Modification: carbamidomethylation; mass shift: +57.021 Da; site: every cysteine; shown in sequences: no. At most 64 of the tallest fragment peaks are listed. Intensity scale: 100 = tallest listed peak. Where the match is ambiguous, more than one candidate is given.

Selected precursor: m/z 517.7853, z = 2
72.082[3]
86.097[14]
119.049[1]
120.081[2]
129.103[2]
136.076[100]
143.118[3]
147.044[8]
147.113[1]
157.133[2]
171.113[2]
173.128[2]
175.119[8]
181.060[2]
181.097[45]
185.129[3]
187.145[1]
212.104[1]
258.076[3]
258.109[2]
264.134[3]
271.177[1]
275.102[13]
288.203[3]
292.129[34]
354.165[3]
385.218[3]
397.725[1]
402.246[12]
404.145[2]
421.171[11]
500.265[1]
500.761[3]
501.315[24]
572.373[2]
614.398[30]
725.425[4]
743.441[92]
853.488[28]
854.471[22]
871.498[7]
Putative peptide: YQEIVNIR (confident, 99%)
Modified residues: none; Calculated monoisotopic mass: 1033.5556 Da; Precursor error: +0.4 ppm; Bonds covered: 7 of 7; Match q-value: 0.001; Neutral mass: 1033.556 Da; Order not fixed by the main ion series: none
Peak labels: immonium V = 72.082, immonium L/I = 86.097, immonium Y = 136.076, y1 = 175.119, int. QE = 258.109, a2 = 264.134, y2-NH3 = 271.177, b2-NH3 = 275.102, y2 = 288.203, b2 = 292.129, y3-NH3 = 385.218, y3 = 402.246, b3-NH3 = 404.145, b3 = 421.171, y4 = 501.315, y5 = 614.398, y6-H2O = 725.425, y6 = 743.441, y7-H2O = 853.488, y7-NH3 = 854.471, y7 = 871.498

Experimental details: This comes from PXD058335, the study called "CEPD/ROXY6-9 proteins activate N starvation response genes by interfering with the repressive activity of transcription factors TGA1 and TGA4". Taxon: Arabidopsis thaliana. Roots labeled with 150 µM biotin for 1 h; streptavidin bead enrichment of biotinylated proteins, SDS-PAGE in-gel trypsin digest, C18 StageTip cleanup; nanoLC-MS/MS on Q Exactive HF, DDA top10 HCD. Recorded for this sample: strain: Col-0; material: root; treatment: biotin 150 µM, 1 h; extract: streptavidin pull-down of biotinylated proteins. The protein sample was treated with trypsin for digestion. The instrument used was Q Exactive HF. Peaks come from MaxQuant's processed lists, in which most multiply charged fragments are given as 1+.